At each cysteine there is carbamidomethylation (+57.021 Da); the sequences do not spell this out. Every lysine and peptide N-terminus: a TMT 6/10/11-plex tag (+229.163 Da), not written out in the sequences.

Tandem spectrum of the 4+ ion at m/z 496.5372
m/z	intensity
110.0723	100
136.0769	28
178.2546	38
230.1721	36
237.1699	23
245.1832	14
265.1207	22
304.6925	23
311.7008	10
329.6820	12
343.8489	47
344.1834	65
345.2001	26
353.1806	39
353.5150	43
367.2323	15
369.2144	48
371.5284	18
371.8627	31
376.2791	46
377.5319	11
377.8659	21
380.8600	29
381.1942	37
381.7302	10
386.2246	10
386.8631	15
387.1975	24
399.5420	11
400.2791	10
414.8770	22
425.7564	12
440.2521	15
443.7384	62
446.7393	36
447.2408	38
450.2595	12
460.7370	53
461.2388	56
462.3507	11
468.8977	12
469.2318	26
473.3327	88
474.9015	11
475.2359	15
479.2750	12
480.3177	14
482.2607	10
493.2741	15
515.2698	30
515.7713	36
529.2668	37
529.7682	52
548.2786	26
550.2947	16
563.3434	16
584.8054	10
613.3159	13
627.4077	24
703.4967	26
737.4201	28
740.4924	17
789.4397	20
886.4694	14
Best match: GAHYLDVNSGPAVPK
Probability correct: 99%
Modified residues: only the fixed ones | Formula: C84[13C]8H145N21[15N]2O25 | Error: +10.4 ppm | Share of listed intensity explained: 28% | Cleavages seen: 8 of 14 | Source protein: Dihydropteroate synthase DHPS (Dhaf_2792, B8FX97) | Protein positions: 38-52 | Species: Desulfitobacterium hafniense | Stretches of unproven order: G1-Y4, S9-G10, P11-V13
Fragment annotation: immonium H at 110.0723 | immonium Y at 136.0769 | whole tag at 230.1721 | y2++ at 237.1699 | b4++ at 329.6820 | y1 at 376.2791 | b5++ at 386.2246 | b6++ at 443.7384 | y2 at 473.3327 | b7++ at 493.2741 | b8++ at 550.2947 | b9-H2O++ at 584.8054 | b10-H2O++ at 613.3159 | y5 at 740.4924 | b6 at 886.4694

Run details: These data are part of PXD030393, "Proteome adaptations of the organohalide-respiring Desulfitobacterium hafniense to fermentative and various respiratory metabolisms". Source species: Desulfitobacterium hafniense DCB-2. Experimental condition: strain: DCB-2; material: cells; extract: OFF-Gel peptide fraction; fraction: 09. Digestion protease: trypsin. MS instrument: Orbitrap Fusion Lumos | fragmentation: HCD.